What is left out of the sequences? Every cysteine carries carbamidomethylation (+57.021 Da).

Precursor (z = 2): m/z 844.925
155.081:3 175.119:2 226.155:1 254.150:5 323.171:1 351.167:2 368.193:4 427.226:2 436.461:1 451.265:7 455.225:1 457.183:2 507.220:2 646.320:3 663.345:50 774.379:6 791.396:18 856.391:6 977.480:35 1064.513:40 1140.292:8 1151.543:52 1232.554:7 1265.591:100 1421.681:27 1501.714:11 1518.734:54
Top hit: AVPGVNSSWQPDYIR
Estimated confidence: 99%
Intensity explained: 93%; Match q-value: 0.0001; Protein match: Acetyltransferase component of pyruvate dehydrogenase complex (CHLRE_09g386735v5, A0A2K3DCF4); Location: 467-481
Identified fragments: y(10) at 1265.591, y(13) at 1518.734, y(9) at 1151.543, y(5) at 663.345, y(8) at 1064.513, y(7) at 977.480, y(12) at 1421.681, y(6) at 791.396, y(13)-NH3 at 1501.714, y(3) at 451.265, y(6)-NH3 at 774.379, internal VPG at 254.150, internal PGVN at 368.193, internal PG at 155.081, y(5)-NH3 at 646.320, y(1) at 175.119, internal PGVNS at 455.225

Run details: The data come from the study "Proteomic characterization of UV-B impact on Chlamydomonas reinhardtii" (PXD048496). The sample comes from Chlamydomonas reinhardtii. Sample details: material: cells, membrane-enriched pellet; treatment: control (UV-B blocked); time: 16 h; medium: High Salt Medium. For digestion, trypsin was used. The peptides were measured on Q Exactive HF.